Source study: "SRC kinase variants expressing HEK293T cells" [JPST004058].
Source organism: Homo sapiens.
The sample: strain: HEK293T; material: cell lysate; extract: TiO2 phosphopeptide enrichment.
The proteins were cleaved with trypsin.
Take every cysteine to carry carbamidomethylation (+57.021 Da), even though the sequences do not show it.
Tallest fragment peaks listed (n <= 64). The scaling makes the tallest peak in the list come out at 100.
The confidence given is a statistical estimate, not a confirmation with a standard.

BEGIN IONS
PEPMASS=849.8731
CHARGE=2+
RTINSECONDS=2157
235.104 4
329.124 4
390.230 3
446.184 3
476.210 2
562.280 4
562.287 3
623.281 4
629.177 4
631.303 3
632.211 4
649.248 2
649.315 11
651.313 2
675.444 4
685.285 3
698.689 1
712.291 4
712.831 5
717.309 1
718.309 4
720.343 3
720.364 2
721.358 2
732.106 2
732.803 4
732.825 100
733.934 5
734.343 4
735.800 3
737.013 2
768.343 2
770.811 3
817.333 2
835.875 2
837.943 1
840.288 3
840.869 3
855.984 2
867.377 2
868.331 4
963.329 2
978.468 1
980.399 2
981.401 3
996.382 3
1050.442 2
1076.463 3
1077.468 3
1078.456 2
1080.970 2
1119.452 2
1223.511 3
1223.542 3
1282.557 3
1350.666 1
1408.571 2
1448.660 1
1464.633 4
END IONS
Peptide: YAPSGFY(ph)IASGDVSGK (confidence 99%)
Modified residues: phosphorylation on Y7
Formula: C74H108N17O27P
Calculated mass: 1697.7338 Da
Precursor mass error: -1.3 ppm
Matched intensity: 61%
Bonds covered: 9 of 15
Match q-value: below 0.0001
Protein match: WD repeat-containing protein 1 (WDR1, O75083)
Organism: Homo sapiens
Order not fixed by the main ion series: P3-G5, Y7-I8, G11-D12, S14-K16
Annotation:
| m/z | ion |
|---|---|
| 390.230 | y4 |
| 562.280 | y6 |
| 649.315 | y7 |
| 720.343 | y8 |
| 1076.463 | y10 |
| 1223.542 | y11 |
| 1464.633 | y14 |
| 732.825 | y14^2 |
| 768.343 | y15^2 |
| 235.104 | b2 |
| 476.210 | b5 |
| 623.281 | b6 |
| 1050.442 | b9 |
| 1408.571 | b13 |
| 631.303 | y7-H2O |
| 1119.452 | b10-H2O |
| 840.869 | prec-H2O^2 |
| 632.211 | int PSGFY(ph) |
| 1077.468 | y10 M+1 |